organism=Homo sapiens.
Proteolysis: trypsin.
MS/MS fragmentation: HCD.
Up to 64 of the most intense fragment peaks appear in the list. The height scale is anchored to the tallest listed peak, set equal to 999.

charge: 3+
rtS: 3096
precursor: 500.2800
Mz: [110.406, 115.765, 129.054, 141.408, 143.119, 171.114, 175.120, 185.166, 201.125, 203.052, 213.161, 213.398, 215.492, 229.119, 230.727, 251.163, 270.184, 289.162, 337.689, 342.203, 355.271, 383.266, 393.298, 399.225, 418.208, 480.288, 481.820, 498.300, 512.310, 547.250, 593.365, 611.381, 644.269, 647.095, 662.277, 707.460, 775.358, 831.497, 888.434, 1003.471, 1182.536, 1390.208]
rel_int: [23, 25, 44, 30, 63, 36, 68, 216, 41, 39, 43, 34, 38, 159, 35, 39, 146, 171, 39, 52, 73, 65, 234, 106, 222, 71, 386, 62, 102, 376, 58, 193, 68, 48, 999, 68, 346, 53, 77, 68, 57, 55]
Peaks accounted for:
y1	175.120
y2	289.162
y3	418.208
y4	547.250
y5	662.277
y6	775.358
y7	888.434
y8	1003.471
b2	213.161
b3	270.184
b4	383.266
b6	611.381
y5-H2O	644.269
b6-H2O	593.365
a2	185.166
a4	355.271
int. GI-CO	143.119
int. GI	171.114
int. LD-CO	201.125
int. LD	229.119
int. ILD	342.203
int. GILD	399.225
Candidate sequences:
- LVGILDILDEENR (0.90)
Mods: none
Formula: C65H111N17O23
Theoretical neutral mass: 1497.8039 Da
Mass error: +9.5 ppm
Intensity explained: 71%
Backbone bonds with an ion: 11 of 12
Source protein: Unconventional myosin-VI (MYO6, Q9UM54)
Organism: Homo sapiens
Precursor neutral mass: 1497.818 Da
Order not fixed by the main ion series: L1-V2